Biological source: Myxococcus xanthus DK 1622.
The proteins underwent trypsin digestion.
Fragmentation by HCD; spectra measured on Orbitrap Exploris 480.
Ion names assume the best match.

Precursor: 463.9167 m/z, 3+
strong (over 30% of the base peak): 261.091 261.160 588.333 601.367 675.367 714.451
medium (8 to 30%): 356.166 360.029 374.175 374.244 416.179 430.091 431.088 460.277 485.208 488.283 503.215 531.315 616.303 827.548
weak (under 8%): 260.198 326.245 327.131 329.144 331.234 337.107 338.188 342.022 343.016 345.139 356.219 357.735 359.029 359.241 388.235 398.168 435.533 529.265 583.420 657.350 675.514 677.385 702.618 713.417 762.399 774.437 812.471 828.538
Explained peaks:
y2 +LK 260.198
y3 +A 331.234
y4 +E 460.277
y5 +A 531.315
y6 +G 588.333
y7 +S 675.367
y7^2 338.188
y8 +V 774.437
b3 +ELM 374.175
b4 +E 503.215
b5 +I 616.303
b3-18 356.166
b4-18 485.208
int(GAEA) 329.144
int(SGAE) 345.139
Candidate: ELMEIVSGAEALK [secure]
Chemical formula: C60H104N14O21S; Bonds covered: 9 of 12; Species: Myxococcus xanthus; Neutral mass: 1388.728 Da; Stretches of unproven order: E1-M3, L12-K13